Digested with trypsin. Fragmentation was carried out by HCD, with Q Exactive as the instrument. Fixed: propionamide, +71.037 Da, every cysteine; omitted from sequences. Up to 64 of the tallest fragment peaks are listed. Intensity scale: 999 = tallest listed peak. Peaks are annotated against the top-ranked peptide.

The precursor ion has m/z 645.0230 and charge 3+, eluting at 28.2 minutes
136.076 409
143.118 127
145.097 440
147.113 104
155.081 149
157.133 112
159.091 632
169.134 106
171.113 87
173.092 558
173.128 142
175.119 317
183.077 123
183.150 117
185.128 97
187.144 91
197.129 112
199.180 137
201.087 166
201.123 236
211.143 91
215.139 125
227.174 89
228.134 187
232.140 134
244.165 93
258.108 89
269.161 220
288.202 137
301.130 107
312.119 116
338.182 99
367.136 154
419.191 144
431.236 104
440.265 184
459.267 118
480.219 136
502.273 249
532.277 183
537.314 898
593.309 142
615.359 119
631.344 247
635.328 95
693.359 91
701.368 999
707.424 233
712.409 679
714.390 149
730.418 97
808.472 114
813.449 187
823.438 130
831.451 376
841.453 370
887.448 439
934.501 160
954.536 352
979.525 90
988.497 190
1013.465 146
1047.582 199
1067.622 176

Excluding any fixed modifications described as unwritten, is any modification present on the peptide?
No.

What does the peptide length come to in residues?
Its length is 18 residues.

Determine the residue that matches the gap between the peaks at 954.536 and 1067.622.
The difference is 113.086, which corresponds to leucine or isoleucine (L/I), residue mass 113.084.

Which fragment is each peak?
a2+ at 145.097; b2-H2O+ at 155.081; b2+ at 173.092; y1+ at 175.119; a3+ at 244.165; int(ISH) at 338.182; y4+ at 431.236; y5+ at 502.273; y6+ at 615.359; y7+ at 712.409; y8-H2O+ at 823.438; y15++ at 831.451; y8+ at 841.453; y9+ at 954.536; b9+ at 979.525; y10+ at 1067.622

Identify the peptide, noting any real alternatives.
TAVQEISHLIEPLANAAR 99%

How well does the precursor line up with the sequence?
By calculation the m/z is 645.0216, which means an error of +2.2 ppm.